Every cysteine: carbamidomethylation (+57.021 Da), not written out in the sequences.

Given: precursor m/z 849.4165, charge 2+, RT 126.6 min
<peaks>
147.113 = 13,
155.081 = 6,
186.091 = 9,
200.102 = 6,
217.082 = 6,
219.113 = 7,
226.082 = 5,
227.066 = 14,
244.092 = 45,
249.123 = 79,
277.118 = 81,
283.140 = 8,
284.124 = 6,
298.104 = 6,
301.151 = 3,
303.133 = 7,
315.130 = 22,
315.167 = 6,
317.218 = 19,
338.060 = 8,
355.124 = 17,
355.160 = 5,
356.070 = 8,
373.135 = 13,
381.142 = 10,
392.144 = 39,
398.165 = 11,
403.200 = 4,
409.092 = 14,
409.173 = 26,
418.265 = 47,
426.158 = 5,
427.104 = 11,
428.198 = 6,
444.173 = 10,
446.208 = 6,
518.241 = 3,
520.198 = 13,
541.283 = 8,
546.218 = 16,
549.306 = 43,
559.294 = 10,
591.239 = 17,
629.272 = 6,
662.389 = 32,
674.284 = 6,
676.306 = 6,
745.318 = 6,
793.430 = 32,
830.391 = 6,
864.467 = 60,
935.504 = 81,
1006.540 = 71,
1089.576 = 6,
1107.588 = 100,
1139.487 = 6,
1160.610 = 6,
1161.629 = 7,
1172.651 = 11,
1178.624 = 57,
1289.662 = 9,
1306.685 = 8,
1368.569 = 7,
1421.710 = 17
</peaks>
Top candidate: FEDQATAAAMLMTGIK - secure, 99%
Monoisotopic mass: 1696.8164 Da; Precursor error: +1.2 ppm; Order not shown by the fragments: F1-E2, G14-I15
Labelled peaks: 147.11 -> y1, 200.10 -> int. QA, 244.09 -> int. DQ, 249.12 -> a2, 277.12 -> b2, 283.14 -> int. QAT-H2O, 301.15 -> int. QAT, 315.13 -> int. DQA, 315.17 -> int. ATAA, 317.22 -> y3, 355.12 -> int. EDQ-H2O, 373.14 -> int. EDQ, 392.14 -> b3, 403.20 -> int. LMTG, 418.27 -> y4, 444.17 -> int. EDQA, 520.20 -> b4, 549.31 -> y5, 591.24 -> b5, 662.39 -> y6, 745.32 -> b7-H2O, 793.43 -> y7, 864.47 -> y8, 935.50 -> y9, 1006.54 -> y10, 1089.58 -> y11-H2O, 1107.59 -> y11, 1160.61 -> y12-H2O, 1178.62 -> y12, 1289.66 -> y13-NH3, 1306.69 -> y13, 1421.71 -> y14

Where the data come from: Sample conditions: organism: Bdellovibrio bacteriovorus; material: cells; extract: whole cell extract; method: Q Exactive, HCD, 120 min gradient. Protease used: trypsin. For these spectra the fragmentation method was HCD.